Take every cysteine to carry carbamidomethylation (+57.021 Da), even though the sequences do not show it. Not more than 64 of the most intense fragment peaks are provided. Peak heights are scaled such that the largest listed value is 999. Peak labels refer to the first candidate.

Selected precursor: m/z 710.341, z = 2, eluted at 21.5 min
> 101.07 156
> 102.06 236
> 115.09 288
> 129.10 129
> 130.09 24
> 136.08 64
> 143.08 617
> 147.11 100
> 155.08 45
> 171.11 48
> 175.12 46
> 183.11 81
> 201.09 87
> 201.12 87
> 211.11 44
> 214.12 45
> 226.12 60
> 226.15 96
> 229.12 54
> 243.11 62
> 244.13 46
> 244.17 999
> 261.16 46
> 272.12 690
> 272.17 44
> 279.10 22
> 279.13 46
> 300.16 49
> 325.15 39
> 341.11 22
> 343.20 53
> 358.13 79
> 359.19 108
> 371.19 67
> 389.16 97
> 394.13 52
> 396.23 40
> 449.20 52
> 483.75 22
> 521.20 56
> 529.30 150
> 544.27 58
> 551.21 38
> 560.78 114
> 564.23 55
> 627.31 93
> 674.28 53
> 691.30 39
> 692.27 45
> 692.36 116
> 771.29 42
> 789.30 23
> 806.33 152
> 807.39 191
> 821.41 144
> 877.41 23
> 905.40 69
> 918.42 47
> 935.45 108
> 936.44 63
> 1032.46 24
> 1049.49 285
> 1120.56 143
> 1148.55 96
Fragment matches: 101.07 = imm Q, 102.06 = imm E, 115.09 = a2, 129.10 = y1-H2O, 130.09 = y1-NH3, 136.08 = imm Y, 143.08 = b2, 147.11 = y1, 171.11 = internal GL, 201.09 = internal AE, 201.12 = internal EV-CO, 211.11 = internal EV-H2O, 214.12 = internal VN, 226.15 = y2-H2O, 229.12 = internal EV, 243.11 = internal NQ, 244.13 = a3, 244.17 = y2, 272.12 = b3, 279.10 = internal DY, 300.16 = internal AEV, 343.20 = a4, 358.13 = internal NQD, 359.19 = y3, 371.19 = b4, 449.20 = internal DYGL, 521.20 = internal NQDY, 529.30 = y5, 692.36 = y6, 807.39 = y7, 918.42 = y8-NH3, 935.45 = y8, 1032.46 = y9-NH3, 1049.49 = y9, 1148.55 = y10
Ranked matches:
* AAEVNQDYGLDPK: near certain
Modifications: none
Theoretical neutral mass: 1418.6678 Da
Explained intensity: 75%
Backbone bonds with an ion: 10 of 12
From protein: Fumarate hydratase, mitochondrial (FH, P07954)
Protein positions: 103-115
Residues whose order the peaks leave open: G9-L10

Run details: Organism(s): Homo sapiens. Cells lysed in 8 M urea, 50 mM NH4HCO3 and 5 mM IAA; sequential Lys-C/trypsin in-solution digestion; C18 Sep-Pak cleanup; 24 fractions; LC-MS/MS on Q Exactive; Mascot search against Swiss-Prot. How were the ions fragmented? By HCD.